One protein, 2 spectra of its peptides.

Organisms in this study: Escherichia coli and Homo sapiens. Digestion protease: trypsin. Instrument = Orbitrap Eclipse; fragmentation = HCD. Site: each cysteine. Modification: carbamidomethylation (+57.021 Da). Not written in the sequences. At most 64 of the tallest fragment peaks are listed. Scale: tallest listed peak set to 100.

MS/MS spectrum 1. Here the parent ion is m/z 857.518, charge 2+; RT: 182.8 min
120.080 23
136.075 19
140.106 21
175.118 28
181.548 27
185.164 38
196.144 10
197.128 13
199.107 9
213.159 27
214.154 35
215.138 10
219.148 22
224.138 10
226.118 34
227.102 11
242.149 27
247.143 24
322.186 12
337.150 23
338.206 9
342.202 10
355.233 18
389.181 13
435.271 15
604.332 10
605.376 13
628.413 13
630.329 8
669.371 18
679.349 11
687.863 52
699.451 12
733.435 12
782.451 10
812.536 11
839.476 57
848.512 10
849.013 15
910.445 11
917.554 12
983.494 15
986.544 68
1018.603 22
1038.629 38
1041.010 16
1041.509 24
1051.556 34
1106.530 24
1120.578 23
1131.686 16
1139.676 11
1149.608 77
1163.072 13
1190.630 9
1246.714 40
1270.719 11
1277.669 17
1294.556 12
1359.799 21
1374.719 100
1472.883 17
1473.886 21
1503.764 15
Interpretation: QILIDLTK(+56.03)QGLLFR
Chance of being right: 90%
Interpreted peaks:
1246.714: y10+
214.154: a2+
175.118: y1+
242.149: b2+
120.080: F immonium
1018.603: y8+
1359.799: y11+
1473.886: y12+ 13C
355.233: b3+
1472.883: y12+
1131.686: y9+
849.013: prec-H2O++ 13C
435.271: y3+
605.376: y5+
322.186: y2+
917.554: y7+
733.435: y6+
342.202: internal LID
848.512: prec-H2O++
224.138: b2-H2O+
338.206: b3-NH3+

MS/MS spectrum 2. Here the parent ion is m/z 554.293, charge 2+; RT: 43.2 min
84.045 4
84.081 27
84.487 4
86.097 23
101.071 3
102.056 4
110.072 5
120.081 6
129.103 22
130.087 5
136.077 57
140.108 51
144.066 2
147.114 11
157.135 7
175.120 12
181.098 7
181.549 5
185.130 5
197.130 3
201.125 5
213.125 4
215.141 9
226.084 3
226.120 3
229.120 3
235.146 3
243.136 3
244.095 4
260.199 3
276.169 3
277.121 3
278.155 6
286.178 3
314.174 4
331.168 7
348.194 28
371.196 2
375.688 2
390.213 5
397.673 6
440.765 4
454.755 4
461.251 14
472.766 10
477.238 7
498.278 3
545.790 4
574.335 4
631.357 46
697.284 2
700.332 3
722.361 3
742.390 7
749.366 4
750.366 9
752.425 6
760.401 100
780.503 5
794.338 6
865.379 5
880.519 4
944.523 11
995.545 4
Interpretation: YK(+56.03)EGLANTR
Chance of being right: 90%
Interpreted peaks:
760.401: y7+
136.077: Y immonium
631.357: y6+
348.194: b2+
86.097: L/I immonium
461.251: y4+
175.120: y1+
944.523: y8+
472.766: y8++
742.390: y7-H2O+
477.238: b3+
157.135: internal LA-CO
331.168: b2-NH3+
185.130: internal LA
390.213: y3+
102.056: E immonium
84.045: E-H2O immonium
314.174: internal K(+56.03)E
574.335: y5+
276.169: y2+
286.178: internal K(+56.03)E-CO
371.196: internal K(+56.03)EG

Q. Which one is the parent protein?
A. Hexokinase HKDC1 (HKDC1, Q2TB90, Homo sapiens).

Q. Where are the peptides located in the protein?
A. YKEGLANTR (345-353), QILIDLTKQGLLFR (755-768).

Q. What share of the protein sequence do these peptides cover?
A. Coverage: 23 of 917 residues, 3%.